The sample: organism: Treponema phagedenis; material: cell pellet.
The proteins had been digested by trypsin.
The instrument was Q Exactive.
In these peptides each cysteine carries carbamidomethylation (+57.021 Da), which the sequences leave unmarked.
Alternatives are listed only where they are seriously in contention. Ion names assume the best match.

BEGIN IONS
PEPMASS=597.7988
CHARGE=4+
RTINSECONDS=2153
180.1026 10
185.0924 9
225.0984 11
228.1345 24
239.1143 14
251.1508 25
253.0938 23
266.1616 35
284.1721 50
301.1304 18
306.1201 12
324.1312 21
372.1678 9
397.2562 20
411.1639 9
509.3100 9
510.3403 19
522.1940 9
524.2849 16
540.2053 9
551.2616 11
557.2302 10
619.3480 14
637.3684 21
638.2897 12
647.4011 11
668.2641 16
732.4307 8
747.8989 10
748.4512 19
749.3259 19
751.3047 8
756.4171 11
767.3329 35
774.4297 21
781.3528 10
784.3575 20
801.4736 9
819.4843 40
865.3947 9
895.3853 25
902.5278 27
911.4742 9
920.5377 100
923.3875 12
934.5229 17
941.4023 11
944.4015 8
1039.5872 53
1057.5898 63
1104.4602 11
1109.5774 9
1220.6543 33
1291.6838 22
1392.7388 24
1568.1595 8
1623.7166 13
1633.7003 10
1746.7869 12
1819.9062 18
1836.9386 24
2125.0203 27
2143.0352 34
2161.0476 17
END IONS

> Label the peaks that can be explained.
225.0984: int. HS, 228.1345: b3, 239.1143: int. HT, 251.1508: int. HL, 253.0938: int. DH, 266.1616: y2-18, 284.1721: y2, 301.1304: int. YH, 324.1312: int. ADH, 372.1678: int. AYH, 397.2562: y3, 411.1639: int. ADHS, 510.3403: y4, 551.2616: b6, 638.2897: b7, 647.4011: y5, 748.4512: y6, 749.3259: b8-18, 767.3329: b8, 801.4736: y7-18, 819.4843: y7, 895.3853: b9, 902.5278: y8-18, 920.5377: y8, 1039.5872: y9-18, 1057.5898: y9, 1220.6543: y10, 1291.6838: y11, 1392.7388: y12, 1623.7166: b16-17, 1819.9062: y16-18, 2143.0352: y19-18, 2161.0476: y19

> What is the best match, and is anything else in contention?
GGLADHSEQTTAYHTATHLLHK
P(correct): 99%
Other possibilities: none

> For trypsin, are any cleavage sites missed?
Missed cleavages: none.